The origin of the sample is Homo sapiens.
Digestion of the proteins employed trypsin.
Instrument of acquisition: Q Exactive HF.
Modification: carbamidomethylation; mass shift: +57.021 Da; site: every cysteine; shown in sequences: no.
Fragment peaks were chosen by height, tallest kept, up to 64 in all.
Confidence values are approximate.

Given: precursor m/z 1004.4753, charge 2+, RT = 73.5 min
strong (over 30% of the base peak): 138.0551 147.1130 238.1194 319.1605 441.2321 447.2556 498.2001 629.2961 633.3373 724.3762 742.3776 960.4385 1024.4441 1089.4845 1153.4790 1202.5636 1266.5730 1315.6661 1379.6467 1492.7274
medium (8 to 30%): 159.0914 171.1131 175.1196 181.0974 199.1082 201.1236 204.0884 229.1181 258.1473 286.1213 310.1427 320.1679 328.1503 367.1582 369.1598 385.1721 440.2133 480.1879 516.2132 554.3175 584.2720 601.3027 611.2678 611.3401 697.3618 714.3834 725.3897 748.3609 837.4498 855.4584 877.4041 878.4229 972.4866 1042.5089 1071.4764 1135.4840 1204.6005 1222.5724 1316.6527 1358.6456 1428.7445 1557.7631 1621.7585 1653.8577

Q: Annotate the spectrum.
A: y1 = 147.1130, immonium W = 159.0914, internal-PT-CO = 171.1131, internal-PT-H2O = 181.0974, internal-PT = 199.1082, b3 = 286.1213, y3 = 319.1605, internal-PTE = 328.1503, b4-H2O = 369.1598, internal-GPTE = 385.1721, internal-PTEL = 441.2321, y4 = 447.2556, b5-H2O = 498.2001, b5 = 516.2132, internal-PTELL = 554.3175, a6 = 601.3027, b6 = 629.2961, y5 = 633.3373, a7 = 714.3834, b7-H2O = 724.3762, b7 = 742.3776, y6 = 748.3609, b8-H2O = 837.4498, b8 = 855.4584, y7 = 877.4041, y8-CH4SO = 960.4385, y8 = 1024.4441, y9-CH4SO = 1089.4845, y9 = 1153.4790, y10-CH4SO = 1202.5636, y10 = 1266.5730, y11 = 1379.6467, y12 = 1492.7274, y13 = 1621.7585

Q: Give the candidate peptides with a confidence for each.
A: MGPTELLIEM[Oxidation]EDWKGDK
Confidence: confident, 99%

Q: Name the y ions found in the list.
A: y1, y3, y4, y5, y6, y7, y8, y9, y10, y11, y12 and y13.

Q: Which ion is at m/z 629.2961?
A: What appears at m/z 629.2961 is b6, namely the first 6 residues (MGPTEL), charge 1+.

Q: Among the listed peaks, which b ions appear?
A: b3, b5, b6, b7 and b8.